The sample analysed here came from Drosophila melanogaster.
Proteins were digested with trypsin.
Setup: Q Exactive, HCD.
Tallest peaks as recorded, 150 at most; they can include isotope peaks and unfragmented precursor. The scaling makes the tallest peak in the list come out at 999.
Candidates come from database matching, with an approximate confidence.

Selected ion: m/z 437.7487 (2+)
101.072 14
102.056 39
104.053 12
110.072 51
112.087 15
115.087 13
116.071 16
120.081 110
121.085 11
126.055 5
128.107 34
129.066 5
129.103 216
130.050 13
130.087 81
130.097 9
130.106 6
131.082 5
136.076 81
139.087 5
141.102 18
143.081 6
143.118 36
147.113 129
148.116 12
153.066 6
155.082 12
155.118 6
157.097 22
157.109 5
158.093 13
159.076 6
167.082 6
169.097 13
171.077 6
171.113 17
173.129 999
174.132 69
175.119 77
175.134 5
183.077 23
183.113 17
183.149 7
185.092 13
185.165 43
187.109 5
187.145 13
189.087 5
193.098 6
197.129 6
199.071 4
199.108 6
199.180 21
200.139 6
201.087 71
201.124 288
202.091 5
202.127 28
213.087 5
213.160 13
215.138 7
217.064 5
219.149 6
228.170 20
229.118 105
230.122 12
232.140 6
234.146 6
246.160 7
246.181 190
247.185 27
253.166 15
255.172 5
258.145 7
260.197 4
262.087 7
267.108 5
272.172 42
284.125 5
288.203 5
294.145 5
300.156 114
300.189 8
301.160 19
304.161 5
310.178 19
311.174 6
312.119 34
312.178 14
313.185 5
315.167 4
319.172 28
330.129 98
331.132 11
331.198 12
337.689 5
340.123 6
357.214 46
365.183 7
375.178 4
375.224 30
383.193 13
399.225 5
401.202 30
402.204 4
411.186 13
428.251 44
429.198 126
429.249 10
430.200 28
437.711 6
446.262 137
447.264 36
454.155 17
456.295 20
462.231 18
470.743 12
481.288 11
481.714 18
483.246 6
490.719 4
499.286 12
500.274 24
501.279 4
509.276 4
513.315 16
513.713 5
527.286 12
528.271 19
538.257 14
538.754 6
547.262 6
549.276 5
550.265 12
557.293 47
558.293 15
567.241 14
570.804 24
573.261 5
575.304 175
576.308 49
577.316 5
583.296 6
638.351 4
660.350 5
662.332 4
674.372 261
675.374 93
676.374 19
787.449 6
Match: SLVEAEVK
Assignment confidence: secure, 99%
Molecular formula: C38H67N9O14
Precursor mass error: +2.4 ppm
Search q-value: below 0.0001
Stretches of unproven order: S1-L2
What each peak is:
- a2+, 173.129
- b2+, 201.124
- y6+, 674.372
- y1-H2O+, 129.103
- y2+, 246.181
- y5+, 575.304
- y4+, 446.262
- y1+, 147.113
- int. VEAE, 429.198
- int. VEA, 300.156
- int. VE, 229.118
- int. EAE, 330.129
- y6+ 13C, 675.374
- y1-NH3+, 130.087
- int. EA, 201.087
- a2+ 13C, 174.132
- y5+ 13C, 576.308
- y5-H2O+, 557.293
- y3-H2O+, 357.214
- y4-H2O+, 428.251
- int. LV-CO, 185.165
- imm. E, 102.056
- y4+ 13C, 447.264
- int. EAE-H2O, 312.119
- y3+, 375.224
- int. VEAE 13C, 430.200
- b2+ 13C, 202.127
- y2+ 13C, 247.185
- b5+, 500.274
- int. EA-H2O, 183.077
- y2-H2O+, 228.170
- int. VEA 13C, 301.160
- y6+ 13C2, 676.374
- b2-H2O+, 183.113
- y5-H2O+ 13C, 558.293
- int. LV, 213.160
- y1+ 13C, 148.116
- int. VE 13C, 230.122
- int. EAE 13C, 331.132
- b3+, 300.189
- y6++, 337.689
- y5+ 13C2, 577.316
- int. EA 13C, 202.091
- a2+ 13C2, 175.134
- b5+ 13C, 501.279